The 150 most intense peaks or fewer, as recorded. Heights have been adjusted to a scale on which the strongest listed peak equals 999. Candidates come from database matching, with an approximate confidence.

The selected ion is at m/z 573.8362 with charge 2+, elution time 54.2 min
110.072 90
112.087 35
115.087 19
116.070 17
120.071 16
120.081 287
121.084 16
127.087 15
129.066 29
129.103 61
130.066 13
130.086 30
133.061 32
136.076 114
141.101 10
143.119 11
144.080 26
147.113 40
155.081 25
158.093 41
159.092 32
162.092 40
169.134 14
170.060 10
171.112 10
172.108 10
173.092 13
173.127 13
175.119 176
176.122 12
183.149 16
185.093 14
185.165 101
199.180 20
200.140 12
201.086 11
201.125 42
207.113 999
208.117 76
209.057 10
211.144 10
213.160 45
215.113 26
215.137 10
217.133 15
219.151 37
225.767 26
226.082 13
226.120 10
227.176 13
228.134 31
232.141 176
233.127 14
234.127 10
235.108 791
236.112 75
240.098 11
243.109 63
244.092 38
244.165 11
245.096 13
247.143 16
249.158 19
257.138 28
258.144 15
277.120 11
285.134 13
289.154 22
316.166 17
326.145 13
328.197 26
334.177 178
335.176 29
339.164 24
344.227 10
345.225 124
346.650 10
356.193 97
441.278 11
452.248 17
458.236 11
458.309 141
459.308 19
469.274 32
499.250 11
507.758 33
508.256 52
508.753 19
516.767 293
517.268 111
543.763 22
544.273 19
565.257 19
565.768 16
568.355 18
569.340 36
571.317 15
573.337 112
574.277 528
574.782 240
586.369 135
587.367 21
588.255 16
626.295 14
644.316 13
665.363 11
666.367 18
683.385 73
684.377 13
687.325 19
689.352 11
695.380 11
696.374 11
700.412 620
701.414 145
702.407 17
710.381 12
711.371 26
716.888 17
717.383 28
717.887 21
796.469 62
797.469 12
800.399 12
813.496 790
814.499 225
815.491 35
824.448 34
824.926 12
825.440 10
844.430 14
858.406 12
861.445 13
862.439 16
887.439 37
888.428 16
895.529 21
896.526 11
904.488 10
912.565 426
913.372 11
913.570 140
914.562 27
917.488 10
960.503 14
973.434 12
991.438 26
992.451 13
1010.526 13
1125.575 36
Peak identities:
- y1+ +R, 175.119
- y2+ +G, 232.141
- y3+ +L, 345.225
- y4+ +L, 458.309
- y5+ +Q, 586.369
- y6+ +N, 700.412
- y7+ +L, 813.496
- y8+ +V, 912.565
- b2+ +SF, 235.108
- b3+ +V, 334.177
- y1-NH3+, 158.093
- y2-NH3+, 215.113
- y3-NH3+, 328.197
- y5-NH3+, 569.340
- y6-NH3+, 683.385
- y7-NH3+, 796.469
- b3-H2O+, 316.166
- b5-NH3+, 544.273
- a2+, 207.113
- LG-CO internal, 143.119
- LG internal, 171.112
- VL-CO internal, 185.165
- LL-CO internal, 199.180
- LN-CO internal, 200.140
- VL internal, 213.160
- FV-CO internal, 219.151
- LL internal, 227.176
- LN internal, 228.134
- NQ internal, 243.109
- FV internal, 247.143
- LNQ internal, 356.193
- immonium R-NH3, 112.087
- immonium F, 120.081
- immonium F 13C, 121.084
- y1+ 13C, 176.122
- a2+ 13C, 208.117
- b2+ 13C, 236.112
- y5+ 13C, 587.367
- y6+ 13C, 701.414
- y7-NH3+ 13C, 797.469
- y7+ 13C, 814.499
- y8+ 13C, 913.570
Proposed peptides:
- SFVLNQLLGR	99%
Mass error: +1.9 ppm; Share of listed intensity explained: 65%; Neutral mass: 1145.658 Da; Order not shown by the fragments: S1-F2

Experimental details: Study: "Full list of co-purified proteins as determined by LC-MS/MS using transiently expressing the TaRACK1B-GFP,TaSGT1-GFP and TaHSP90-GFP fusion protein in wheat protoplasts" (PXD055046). Sample: Triticum aestivum. Sample conditions: material: protoplasts; genotype: transient expression of TaSGT1-GFP; treatment: bait TaSGT1-GFP; time: 16 h after transfection; extract: immunoprecipitation eluate. Protein digestion was performed with trypsin. Precursors were fragmented using HCD.